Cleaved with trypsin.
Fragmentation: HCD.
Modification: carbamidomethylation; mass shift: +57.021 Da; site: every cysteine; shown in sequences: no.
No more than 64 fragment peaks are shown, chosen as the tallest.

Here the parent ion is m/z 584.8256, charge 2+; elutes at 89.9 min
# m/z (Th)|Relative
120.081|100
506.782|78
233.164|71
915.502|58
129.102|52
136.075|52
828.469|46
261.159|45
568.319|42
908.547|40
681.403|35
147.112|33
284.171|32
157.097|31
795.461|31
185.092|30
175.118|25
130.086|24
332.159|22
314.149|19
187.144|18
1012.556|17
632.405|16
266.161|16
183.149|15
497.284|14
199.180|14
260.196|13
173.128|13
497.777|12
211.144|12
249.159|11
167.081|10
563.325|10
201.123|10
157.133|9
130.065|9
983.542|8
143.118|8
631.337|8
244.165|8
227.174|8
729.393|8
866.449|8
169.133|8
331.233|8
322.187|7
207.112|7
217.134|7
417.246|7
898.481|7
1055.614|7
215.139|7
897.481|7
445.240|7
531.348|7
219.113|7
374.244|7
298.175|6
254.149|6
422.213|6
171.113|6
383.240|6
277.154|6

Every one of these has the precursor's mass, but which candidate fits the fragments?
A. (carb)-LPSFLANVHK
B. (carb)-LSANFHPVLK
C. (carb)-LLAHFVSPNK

Candidate A, (carb)-LPSFLANVHK. How many b and y ions match? 12 for A, 5 for B and 6 for C.

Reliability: 99%
Marked peaks: [(120.081, "F immonium"), (506.782, "y_9 2+"), (233.164, "int(FL-CO)"), (915.502, "y_8"), (129.102, "a_1"), (828.469, "y_7"), (261.159, "int(FL)"), (568.319, "y_5"), (681.403, "y_6"), (147.112, "y_1"), (284.171, "y_2"), (157.097, "b_1"), (185.092, "int(PS)"), (130.086, "y_1-NH3"), (332.159, "int(PSF)"), (314.149, "int(PSF-H2O)"), (1012.556, "y_9"), (266.161, "y_2-H2O"), (497.284, "y_4"), (497.777, "y_9-H2O 2+"), (167.081, "int(PS-H2O)"), (898.481, "y_8-NH3"), (254.149, "b_2"), (422.213, "int(ANVH)"), (383.240, "y_3")]